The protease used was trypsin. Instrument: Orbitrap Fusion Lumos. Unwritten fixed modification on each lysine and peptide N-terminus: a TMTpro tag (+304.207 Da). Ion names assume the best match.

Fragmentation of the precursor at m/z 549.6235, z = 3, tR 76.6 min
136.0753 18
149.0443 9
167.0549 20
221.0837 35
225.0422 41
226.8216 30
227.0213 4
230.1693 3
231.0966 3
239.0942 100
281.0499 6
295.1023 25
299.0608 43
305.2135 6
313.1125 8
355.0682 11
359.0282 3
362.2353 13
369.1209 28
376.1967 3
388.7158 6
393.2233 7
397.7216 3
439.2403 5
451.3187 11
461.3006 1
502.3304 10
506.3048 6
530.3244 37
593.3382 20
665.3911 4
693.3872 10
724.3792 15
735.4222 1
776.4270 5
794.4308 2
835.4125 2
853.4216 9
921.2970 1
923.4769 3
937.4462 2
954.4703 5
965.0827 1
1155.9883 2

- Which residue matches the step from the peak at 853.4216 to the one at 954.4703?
  Subtraction gives 101.0487, which matches the residue mass of threonine (T) (101.0477).

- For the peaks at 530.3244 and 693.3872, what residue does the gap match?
  Gap: 163.0628 | Match: tyrosine (Y) | Residue mass: 163.0633

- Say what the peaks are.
  393.2233,y3
506.3048,y4
593.3382,y5
724.3792,y6
853.4216,y7
954.4703,y8
362.2353,b1
530.3244,b3
693.3872,b4
794.4308,b5
923.4769,b6
376.1967,y3-NH3
835.4125,y7-H2O
937.4462,y8-NH3
776.4270,b5-H2O
502.3304,a3
665.3911,a4
136.0753,Imm-Y
305.2135,whole tag

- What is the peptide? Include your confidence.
  GPAYTEMSLFAR [confident]